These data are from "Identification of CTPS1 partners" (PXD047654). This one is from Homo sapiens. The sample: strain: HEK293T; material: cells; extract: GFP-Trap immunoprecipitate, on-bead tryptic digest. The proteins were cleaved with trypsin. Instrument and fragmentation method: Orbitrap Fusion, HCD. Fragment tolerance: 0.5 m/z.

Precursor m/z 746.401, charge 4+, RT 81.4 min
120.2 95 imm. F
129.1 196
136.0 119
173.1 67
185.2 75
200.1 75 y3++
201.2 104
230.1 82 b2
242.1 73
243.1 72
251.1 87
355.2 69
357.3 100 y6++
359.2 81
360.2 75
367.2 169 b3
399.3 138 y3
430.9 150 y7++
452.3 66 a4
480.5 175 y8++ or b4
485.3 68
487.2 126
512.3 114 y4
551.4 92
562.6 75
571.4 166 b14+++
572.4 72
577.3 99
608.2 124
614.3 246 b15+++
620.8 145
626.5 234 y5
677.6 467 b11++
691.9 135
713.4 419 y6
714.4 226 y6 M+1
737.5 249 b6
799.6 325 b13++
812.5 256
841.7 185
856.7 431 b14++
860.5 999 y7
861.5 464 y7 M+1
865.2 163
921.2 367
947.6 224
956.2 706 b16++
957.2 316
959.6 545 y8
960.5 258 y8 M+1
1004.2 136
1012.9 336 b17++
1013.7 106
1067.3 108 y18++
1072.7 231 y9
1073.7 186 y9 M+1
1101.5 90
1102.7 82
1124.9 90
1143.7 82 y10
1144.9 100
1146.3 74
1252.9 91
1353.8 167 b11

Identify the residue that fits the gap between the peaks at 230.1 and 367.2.
The gap comes to 137.1. The residue that fits is histidine (H), residue mass 137.1.

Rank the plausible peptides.
TQHLQELFSRIPFNQALVFSNLHSR, 0.99

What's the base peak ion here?
The ion y7 gives the peak at m/z 860.5; it corresponds to the last 7 residues (FSNLHSR), charge 1+.

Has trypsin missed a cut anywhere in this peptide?
The sequence shows 1: after R10.